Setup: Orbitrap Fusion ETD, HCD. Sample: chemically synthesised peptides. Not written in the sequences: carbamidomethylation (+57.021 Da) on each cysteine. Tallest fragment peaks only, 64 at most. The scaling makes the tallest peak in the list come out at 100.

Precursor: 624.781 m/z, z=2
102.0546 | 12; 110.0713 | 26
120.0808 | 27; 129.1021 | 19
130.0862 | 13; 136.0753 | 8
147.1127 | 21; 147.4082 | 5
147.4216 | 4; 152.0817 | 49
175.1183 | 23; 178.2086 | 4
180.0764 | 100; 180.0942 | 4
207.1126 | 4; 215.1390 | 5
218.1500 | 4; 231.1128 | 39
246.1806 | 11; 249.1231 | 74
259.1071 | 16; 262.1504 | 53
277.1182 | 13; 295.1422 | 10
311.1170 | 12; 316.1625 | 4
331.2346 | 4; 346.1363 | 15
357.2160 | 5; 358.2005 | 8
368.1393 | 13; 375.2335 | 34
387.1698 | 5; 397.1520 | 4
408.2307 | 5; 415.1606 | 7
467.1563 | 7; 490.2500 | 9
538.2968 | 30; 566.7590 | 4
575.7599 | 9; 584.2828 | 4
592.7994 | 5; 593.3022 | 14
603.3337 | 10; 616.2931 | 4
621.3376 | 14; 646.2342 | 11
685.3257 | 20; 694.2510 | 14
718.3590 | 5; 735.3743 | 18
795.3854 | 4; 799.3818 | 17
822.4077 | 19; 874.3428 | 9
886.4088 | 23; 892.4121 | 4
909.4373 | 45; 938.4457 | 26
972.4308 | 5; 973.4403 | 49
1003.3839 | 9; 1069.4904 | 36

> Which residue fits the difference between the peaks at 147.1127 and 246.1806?
Spacing 99.0679 -> valine (V), residue mass 99.0684.

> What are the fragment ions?
147.1127: y1
246.1806: y2
490.2500: y4
603.3337: y5
718.3590: y6
938.4457: y8
1069.4904: y9
180.0764: b1
311.1170: b2
368.1393: b3
646.2342: b5
874.3428: b7
1003.3839: b8
129.1021: y1-18
130.0862: y1-17
357.2160: y3-18
358.2005: y3-17
152.0817: a1
467.1563: internal-MGYD
102.0546: E immonium
110.0713: H immonium
136.0753: Y immonium

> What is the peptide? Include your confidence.
(+42.01)-HMGYDIDEVK
Confidence in the match: 85%
Not ruled out: another sequence or form (prob. 15%)

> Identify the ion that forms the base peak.
The peak at m/z 180.0764 comes from b1, that is, the first residue (H), charge 1+.

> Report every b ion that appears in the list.
b1, b2, b3, b5, b7 and b8.

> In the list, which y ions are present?
y1, y2, y4, y5, y6, y8 and y9.